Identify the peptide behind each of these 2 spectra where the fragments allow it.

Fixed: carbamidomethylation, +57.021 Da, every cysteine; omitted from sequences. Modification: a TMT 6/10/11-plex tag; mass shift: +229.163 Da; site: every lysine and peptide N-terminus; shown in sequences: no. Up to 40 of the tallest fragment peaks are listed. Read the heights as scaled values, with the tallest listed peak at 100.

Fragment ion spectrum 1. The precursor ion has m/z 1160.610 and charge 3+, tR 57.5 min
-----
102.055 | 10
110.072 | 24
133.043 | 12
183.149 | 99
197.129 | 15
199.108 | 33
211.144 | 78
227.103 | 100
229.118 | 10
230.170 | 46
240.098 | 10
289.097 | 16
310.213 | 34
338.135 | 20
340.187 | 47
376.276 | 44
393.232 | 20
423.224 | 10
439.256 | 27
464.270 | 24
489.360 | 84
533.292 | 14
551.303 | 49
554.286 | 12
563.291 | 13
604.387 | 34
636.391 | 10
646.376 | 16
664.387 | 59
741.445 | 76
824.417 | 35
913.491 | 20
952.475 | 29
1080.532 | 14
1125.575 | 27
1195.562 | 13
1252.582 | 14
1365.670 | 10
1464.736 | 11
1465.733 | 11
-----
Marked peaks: immonium E (102.06); immonium H (110.07); immonium C(cam) (133.04); PI-CO internal (183.15); VP internal (197.13); EP-CO internal (199.11); PI internal (211.14); EP internal (227.10); VE internal (229.12); intact tag (230.17); CQ internal (289.10); IVP internal (310.21); PEI internal (340.19); y1 (376.28); b1 (393.23); PIVE internal (439.26); b2 (464.27); y2 (489.36); b3-H2O (533.29); b3 (551.30); y8-H2O++ (554.29); y8++ (563.29); y3 (604.39); a4 (636.39); b4-H2O (646.38); b4 (664.39); y4 (741.45); b5 (824.42); y6 (913.49); b6 (952.48); b7 (1080.53); y8 (1125.58); b8 (1195.56); b9 (1252.58); b10 (1365.67); b11 (1464.74); b11 M+1 (1465.73)
Sequence: YASICQQN[Deamidated]GIVPIVEPEILPDGDHDLK
Posterior probability: 0.99

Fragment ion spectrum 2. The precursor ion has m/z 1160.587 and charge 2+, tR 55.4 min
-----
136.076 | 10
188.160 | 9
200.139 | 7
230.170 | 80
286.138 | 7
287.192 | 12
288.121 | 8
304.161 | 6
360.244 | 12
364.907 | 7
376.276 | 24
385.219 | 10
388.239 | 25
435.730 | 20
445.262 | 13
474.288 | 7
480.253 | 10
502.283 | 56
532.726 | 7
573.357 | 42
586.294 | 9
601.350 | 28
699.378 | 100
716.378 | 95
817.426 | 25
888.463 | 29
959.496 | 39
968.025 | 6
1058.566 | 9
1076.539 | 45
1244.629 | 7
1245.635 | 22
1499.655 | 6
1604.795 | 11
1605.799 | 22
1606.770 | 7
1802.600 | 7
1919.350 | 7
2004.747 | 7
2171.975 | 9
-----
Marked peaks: immonium Y (136.08); intact tag (230.17); VAD internal (286.14); b1 (287.19); DTA internal (288.12); a2 (360.24); y3 (385.22); b2 (388.24); b3 (445.26); a4 (474.29); b4 (502.28); a5 (573.36); y5 (586.29); b5 (601.35); y6 (699.38); b6 (716.38); b7 (817.43); b8 (888.46); b9 (959.50); b10 (1058.57); y9 (1076.54); b12 (1244.63); y15 (1604.80)
Sequence: GTGGVDTAAVADVYDISNID[Dehydrated]R
Posterior probability: 0.80

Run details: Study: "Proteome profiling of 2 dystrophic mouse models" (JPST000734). The biological source of the sample is Mus musculus. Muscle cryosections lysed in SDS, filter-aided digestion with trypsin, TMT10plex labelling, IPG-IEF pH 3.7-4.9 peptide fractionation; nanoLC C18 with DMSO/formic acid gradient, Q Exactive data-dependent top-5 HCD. The protease here was trypsin. Mass spectrometer: Q Exactive. Fragmentation method: HCD.